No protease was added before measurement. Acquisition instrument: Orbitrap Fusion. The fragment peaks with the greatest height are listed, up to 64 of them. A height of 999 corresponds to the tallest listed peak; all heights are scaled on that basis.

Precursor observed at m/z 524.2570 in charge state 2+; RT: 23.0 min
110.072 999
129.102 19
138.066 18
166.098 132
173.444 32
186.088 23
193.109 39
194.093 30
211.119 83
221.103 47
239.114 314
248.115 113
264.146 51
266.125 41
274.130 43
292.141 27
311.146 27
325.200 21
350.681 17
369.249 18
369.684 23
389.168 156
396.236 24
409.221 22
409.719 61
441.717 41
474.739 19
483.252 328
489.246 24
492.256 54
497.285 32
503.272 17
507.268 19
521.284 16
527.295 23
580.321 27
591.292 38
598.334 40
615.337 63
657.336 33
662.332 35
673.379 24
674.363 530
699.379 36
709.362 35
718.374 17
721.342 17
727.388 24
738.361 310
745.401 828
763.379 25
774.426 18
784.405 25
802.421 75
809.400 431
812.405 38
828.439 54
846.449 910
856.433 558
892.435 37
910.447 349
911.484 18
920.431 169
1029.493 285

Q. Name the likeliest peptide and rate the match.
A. HTAPARTM[Oxidation]F
Probability: 0.99
Not ruled out: none close

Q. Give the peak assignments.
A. {"738.361": "y6", "369.684": "y6^2", "809.400": "y7", "910.447": "y8", "239.114": "b2", "441.717": "b8^2", "674.363": "y6-64", "721.342": "y6-17", "745.401": "y7-64", "846.449": "y8-64", "892.435": "y8-18", "221.103": "b2-18", "292.141": "b3-18", "211.119": "a2", "492.256": "precursor-64^2", "325.200": "internal-PAR", "396.236": "internal-APAR", "110.072": "immonium H"}